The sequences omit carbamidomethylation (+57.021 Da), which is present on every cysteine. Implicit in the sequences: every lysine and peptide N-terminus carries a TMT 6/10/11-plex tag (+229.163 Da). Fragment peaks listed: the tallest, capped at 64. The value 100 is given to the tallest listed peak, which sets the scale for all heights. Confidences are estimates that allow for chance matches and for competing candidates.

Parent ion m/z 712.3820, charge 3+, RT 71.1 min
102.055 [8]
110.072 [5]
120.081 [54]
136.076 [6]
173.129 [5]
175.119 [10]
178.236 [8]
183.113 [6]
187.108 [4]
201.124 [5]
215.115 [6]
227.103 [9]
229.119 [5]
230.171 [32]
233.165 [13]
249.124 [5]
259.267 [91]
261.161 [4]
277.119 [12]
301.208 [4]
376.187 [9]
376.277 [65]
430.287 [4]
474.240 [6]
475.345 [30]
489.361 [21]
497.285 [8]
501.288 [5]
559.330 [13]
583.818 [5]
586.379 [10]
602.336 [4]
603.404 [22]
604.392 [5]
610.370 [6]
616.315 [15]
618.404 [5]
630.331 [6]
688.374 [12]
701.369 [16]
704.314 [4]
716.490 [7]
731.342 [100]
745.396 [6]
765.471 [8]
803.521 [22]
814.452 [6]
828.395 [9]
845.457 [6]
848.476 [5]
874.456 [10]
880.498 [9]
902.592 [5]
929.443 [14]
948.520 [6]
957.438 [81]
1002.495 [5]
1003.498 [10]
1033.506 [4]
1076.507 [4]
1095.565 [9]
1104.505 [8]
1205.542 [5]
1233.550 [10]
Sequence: AAEDDPEFEVSLQVK
Conf.: very strong
Modified residues: only the fixed ones; Formula: C89[13C]8H153N19[15N]2O32; Precursor error: +2.0 ppm; Matched intensity: 62%; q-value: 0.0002; Taxon: Bacillus subtilis; Measured neutral mass: 2134.124 Da; Order taken from the database: A2-E3
Assigned peaks:
102.055 [8] "immonium E"
110.072 [5] "?"
120.081 [54] "immonium F"
136.076 [6] "?"
173.129 [5] "int(SL-28)"
175.119 [10] "?"
178.236 [8] "?"
183.113 [6] "int(SL-18)"
187.108 [4] "int(VS)"
201.124 [5] "int(SL)"
215.115 [6] "?"
227.103 [9] "int(PE)"
229.119 [5] "int(EV)"
230.171 [32] "cleaved tag"
233.165 [13] "?"
249.124 [5] "int(EF-28)"
259.267 [91] "?"
261.161 [4] "?"
277.119 [12] "int(EF)"
301.208 [4] "b1"
376.187 [9] "int(FEV)"
376.277 [65] "y1"
430.287 [4] "?"
474.240 [6] "?"
475.345 [30] "y2"
489.361 [21] "?"
497.285 [8] "?"
501.288 [5] "b3"
559.330 [13] "?"
583.818 [5] "?"
586.379 [10] "y3-17"
602.336 [4] "?"
603.404 [22] "y3"
604.392 [5] "?"
610.370 [6] "?"
616.315 [15] "b4"
618.404 [5] "?"
630.331 [6] "?"
688.374 [12] "?"
701.369 [16] "?"
704.314 [4] "?"
716.490 [7] "y4"
731.342 [100] "b5"
745.396 [6] "?"
765.471 [8] "?"
803.521 [22] "y5"
814.452 [6] "?"
828.395 [9] "b6"
845.457 [6] "?"
848.476 [5] "?"
874.456 [10] "?"
880.498 [9] "?"
902.592 [5] "y6"
929.443 [14] "a7"
948.520 [6] "?"
957.438 [81] "b7"
1002.495 [5] "?"
1003.498 [10] "?"
1033.506 [4] "?"
1076.507 [4] "a8"
1095.565 [9] "?"
1104.505 [8] "b8"
1205.542 [5] "?"
1233.550 [10] "b9"

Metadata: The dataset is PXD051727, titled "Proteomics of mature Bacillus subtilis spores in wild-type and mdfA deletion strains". The sample originates from Bacillus subtilis PY79. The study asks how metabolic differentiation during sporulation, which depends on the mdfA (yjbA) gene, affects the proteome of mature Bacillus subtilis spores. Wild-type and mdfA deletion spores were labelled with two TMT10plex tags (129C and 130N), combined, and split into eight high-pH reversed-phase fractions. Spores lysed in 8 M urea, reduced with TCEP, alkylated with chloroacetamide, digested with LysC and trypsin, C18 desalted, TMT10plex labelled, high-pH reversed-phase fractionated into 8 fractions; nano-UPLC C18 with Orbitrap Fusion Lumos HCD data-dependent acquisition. Sample details: strain: PY79; material: mature spores; extract: high pH reversed-phase peptide fraction; fraction: 1. enzyme=trypsin.